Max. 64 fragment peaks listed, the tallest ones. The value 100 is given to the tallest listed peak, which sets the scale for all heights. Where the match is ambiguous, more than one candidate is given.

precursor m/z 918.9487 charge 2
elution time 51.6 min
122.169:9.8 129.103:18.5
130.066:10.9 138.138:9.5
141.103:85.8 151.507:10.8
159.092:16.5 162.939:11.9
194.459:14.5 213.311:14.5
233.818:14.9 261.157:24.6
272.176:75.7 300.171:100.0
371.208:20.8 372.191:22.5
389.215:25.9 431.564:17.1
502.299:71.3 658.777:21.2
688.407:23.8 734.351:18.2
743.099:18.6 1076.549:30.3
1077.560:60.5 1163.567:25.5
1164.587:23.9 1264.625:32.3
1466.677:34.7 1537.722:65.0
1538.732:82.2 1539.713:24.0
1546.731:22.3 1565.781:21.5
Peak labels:
  261.157 y2
  389.215 y3
  502.299 y4
  688.407 y6
  1076.549 y9
  1163.567 y10
  1264.625 y11
  1466.677 y13
  1537.722 y14
  300.171 b2
  371.208 b3
  129.103 y1-H2O
  372.191 y3-NH3
  272.176 a2
  159.092 immonium W
  1538.732 y14 M+1
Call: LWAN(deam)STSSWDSVIQNK [99%]
Mods: deamidation on N4
Chemical formula: C81H121N21O28
Calculated monoisotopic mass: 1835.8690 Da
Intensity explained: 62%
Measured neutral mass: 1835.883 Da

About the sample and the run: In terms of species, the sample is from Homo sapiens. Digest: trypsin. Fragmentation = HCD.